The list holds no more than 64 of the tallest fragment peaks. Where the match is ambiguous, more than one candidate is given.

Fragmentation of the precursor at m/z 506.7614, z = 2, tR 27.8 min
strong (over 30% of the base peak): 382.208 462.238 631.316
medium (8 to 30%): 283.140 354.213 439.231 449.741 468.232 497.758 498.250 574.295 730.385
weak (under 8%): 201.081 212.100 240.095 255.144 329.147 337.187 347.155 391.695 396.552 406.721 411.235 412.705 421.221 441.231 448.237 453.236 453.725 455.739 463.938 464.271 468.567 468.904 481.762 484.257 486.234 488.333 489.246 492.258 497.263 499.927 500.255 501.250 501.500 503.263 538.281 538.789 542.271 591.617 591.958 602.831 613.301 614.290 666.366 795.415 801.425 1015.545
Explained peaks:
ion	m/z
y3 +EQA	347.155
y4 +R	503.263
y5 +A	574.295
y6 +G	631.316
y7 +V	730.385
y8 +A	801.425
y9(2+) +P	449.741
b3 +GGP	212.100
b4 +A	283.140
b5 +V	382.208
b6 +G	439.231
b8 +AR	666.366
b9 +E	795.415
b10(2+) +Q	462.238
y3-18	329.147
y4-17	486.234
y6-18	613.301
y6-17	614.290
y9-17(2+)	441.231
b6-18	421.221
b7-18	492.258
b10-18(2+)	453.236
b10-17(2+)	453.725
a4	255.144
a5	354.213
a6	411.235
parent-18(2+)	497.758
parent-17(2+)	498.250
Suggested sequence: GGPAVGAREQA (0.99)
PTMs: none; Formula: C41H69N15O15; Precursor mass error: -1.5 ppm; Matched intensity: 83%; Bond coverage: 9 of 10; Protein: V-type proton ATPase subunit B, brain isoform (ATP6V1B2, P21281); Protein positions: 22-32; Protein's organism: Homo sapiens; Neutral mass: 1011.508 Da; Residues the ladder does not order: none

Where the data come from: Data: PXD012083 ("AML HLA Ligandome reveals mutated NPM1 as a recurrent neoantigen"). The biological material was derived from Homo sapiens. No protease step here; the peptides were measured undigested. MS/MS fragmentation: CID.